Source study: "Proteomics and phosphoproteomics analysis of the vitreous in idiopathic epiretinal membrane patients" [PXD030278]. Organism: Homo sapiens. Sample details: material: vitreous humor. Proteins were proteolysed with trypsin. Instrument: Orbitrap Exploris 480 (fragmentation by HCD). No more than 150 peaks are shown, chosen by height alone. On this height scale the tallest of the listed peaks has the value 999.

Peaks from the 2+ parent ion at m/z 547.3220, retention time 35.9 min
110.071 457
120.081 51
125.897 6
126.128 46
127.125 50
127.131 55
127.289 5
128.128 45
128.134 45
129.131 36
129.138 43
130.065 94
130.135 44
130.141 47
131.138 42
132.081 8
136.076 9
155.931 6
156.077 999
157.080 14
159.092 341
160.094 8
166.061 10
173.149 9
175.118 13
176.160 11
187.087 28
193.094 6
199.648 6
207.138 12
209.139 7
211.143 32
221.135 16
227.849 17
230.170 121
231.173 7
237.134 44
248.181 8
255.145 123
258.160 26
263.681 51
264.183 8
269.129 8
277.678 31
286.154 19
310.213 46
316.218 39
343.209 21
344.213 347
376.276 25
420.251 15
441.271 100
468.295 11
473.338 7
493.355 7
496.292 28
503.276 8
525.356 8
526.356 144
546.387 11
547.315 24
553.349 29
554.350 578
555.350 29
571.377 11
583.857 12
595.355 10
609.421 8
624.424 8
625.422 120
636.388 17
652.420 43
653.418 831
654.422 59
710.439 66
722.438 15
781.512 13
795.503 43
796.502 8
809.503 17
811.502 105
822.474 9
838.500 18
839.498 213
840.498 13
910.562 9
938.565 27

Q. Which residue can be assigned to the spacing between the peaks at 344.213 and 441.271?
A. The separation is 97.058, consistent with proline (P) at residue mass 97.053.

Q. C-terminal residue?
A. H, that is, histidine.

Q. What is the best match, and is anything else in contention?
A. [TMT6plex]-NPLVWVH, probability 98%

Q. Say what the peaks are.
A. 156.077 -> y1, 255.145 -> y2, 344.213 -> b1, 441.271 -> b2, 554.350 -> b3, 653.418 -> b4, 839.498 -> b5, 938.565 -> b6, 237.134 -> y2-H2O, 636.388 -> b4-NH3, 822.474 -> b5-NH3, 316.218 -> a1, 526.356 -> a3, 625.422 -> a4, 811.502 -> a5, 211.143 -> int. PL, 258.160 -> int. VW-CO, 286.154 -> int. VW, 310.213 -> int. PLV, 496.292 -> int. PLVW, 110.071 -> imm H, 159.092 -> imm W, 230.170 -> intact tag, 126.128 -> reporter, 127.125 -> reporter, 127.131 -> reporter, 128.128 -> reporter, 128.134 -> reporter, 129.131 -> reporter, 129.138 -> reporter, 130.135 -> reporter, 130.141 -> reporter, 131.138 -> reporter, 157.080 -> y1 M+1, 160.094 -> imm W M+1, 231.173 -> intact tag M+1, 555.350 -> b3 M+1, 654.422 -> b4 M+1, 840.498 -> b5 M+1

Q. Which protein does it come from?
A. Inter-alpha-trypsin inhibitor heavy chain H4 (ITIH4, Q14624), residues 789 to 795.

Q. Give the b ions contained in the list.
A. b1, b2, b3, b4, b5 and b6.

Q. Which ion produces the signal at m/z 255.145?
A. What appears at m/z 255.145 is y2, namely the last 2 residues (VH), charge 1+.

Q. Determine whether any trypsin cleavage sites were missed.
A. The peptide contains none.